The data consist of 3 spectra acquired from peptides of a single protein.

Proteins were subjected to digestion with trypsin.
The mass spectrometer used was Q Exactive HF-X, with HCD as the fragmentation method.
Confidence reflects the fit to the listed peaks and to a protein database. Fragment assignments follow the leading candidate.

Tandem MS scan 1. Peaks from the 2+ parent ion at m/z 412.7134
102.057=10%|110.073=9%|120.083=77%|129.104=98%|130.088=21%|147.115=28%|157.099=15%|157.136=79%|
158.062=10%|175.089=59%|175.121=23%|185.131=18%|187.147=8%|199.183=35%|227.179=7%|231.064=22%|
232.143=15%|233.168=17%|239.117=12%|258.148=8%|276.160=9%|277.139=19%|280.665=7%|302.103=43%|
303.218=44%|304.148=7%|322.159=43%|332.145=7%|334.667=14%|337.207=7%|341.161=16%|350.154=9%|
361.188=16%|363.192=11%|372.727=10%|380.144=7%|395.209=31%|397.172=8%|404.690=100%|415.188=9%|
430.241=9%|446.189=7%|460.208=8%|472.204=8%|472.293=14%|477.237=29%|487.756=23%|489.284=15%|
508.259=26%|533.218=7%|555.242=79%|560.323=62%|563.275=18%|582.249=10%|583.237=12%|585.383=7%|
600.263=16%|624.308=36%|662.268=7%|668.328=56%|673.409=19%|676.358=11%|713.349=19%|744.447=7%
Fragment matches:
m/z 175.121: y1+ +R
m/z 395.209: y3+ +GY
m/z 555.242: y4+ +C[Carbamidomethyl]
m/z 668.328: y5+ +I
m/z 334.667: y5++
m/z 157.099: b2+ +GV
m/z 129.104: a2+
Proposed sequence: GVIC[Carbamidomethyl]GYR
ID confidence: probable, 90%

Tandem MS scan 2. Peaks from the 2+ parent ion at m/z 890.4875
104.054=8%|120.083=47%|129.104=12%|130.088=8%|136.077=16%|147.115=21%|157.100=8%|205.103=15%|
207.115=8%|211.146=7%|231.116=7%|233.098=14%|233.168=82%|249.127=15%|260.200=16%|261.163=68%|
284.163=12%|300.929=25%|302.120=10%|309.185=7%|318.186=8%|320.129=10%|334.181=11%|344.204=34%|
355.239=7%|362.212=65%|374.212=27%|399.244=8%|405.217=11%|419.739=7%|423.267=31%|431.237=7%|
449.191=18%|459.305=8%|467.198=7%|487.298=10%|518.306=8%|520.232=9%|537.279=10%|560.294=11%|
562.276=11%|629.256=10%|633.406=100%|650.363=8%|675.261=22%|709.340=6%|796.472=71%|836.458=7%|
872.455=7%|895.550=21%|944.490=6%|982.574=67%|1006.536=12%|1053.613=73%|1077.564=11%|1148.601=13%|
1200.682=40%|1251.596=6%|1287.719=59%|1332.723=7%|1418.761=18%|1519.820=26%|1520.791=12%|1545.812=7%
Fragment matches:
m/z 147.115: y1+ +K
m/z 260.200: y2+ +I
m/z 423.267: y3+ +Y
m/z 633.406: y5+ +PL
m/z 796.472: y6+ +Y
m/z 982.574: y8+ +SV
m/z 1053.613: y9+ +A
m/z 1200.682: y10+ +F
m/z 1287.719: y11+ +S
m/z 1418.761: y12+ +M
m/z 1519.820: y13+ +T
m/z 261.163: b2+ +IF
m/z 362.212: b3+ +T
m/z 129.104: y1-H2O+
m/z 130.088: y1-NH3+
m/z 518.306: y9-H2O++
m/z 344.204: b3-H2O+
m/z 562.276: b5-H2O+
m/z 233.168: a2+
m/z 205.103: int. TM-CO
m/z 211.146: int. PL
m/z 231.116: int. FT-H2O
m/z 233.098: int. TM
m/z 249.127: int. FT
m/z 302.120: int. TMS-H2O
m/z 320.129: int. TMS
m/z 374.212: int. YPL
m/z 405.217: int. FASV
m/z 487.298: int. PLYI
m/z 537.279: int. YPLY
m/z 104.054: imm M
m/z 120.083: imm F
m/z 136.077: imm Y
Proposed sequence: IFTMSFASVYPLYIK
ID confidence: secure, 99%

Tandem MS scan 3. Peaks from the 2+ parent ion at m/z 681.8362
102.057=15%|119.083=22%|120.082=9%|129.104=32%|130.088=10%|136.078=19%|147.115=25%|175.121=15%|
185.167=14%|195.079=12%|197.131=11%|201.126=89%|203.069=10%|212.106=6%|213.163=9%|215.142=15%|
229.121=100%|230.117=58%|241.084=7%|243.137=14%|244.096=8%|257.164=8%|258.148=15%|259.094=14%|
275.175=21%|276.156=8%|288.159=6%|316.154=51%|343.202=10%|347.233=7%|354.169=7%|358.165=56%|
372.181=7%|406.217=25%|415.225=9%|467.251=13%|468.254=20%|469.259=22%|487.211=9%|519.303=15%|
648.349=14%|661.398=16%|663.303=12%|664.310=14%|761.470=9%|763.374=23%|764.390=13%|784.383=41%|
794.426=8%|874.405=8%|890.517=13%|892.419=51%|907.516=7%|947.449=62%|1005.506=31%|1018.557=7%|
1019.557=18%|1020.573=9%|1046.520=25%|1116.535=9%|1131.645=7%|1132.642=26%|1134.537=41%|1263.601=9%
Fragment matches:
m/z 147.115: y1+ +K
m/z 275.175: y2+ +Q
m/z 406.217: y3+ +M
m/z 519.303: y4+ +L
m/z 648.349: y5+ +E
m/z 763.374: y6+ +D
m/z 892.419: y7+ +E
m/z 1005.506: y8+ +I
m/z 1263.601: y10+ +EE
m/z 229.121: b2+ +VE
m/z 358.165: b3+ +E
m/z 129.104: y1-H2O+
m/z 130.088: y1-NH3+
m/z 257.164: y2-H2O+
m/z 258.148: y2-NH3+
m/z 874.405: y7-H2O+
m/z 1116.535: y9-H2O+
m/z 201.126: a2+
m/z 215.142: int. EI-CO
m/z 241.084: int. EE-H2O
m/z 243.137: int. EI
m/z 259.094: int. EE
m/z 354.169: int. EEI-H2O
m/z 372.181: int. EEI
m/z 487.211: int. EIED
m/z 102.057: imm E
Proposed sequence: VEEIEDELMQK
ID confidence: secure, 99%

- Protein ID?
  DUF2200 domain-containing protein (RAK27_10985, A0AAW9JX32, Carnobacterium maltaromaticum).

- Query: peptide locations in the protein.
  IFTMSFASVYPLYIK (6-20), GVICGYR (76-82), VEEIEDELMQK (83-93).

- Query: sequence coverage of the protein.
  In residues: 33 of 116, or 28%.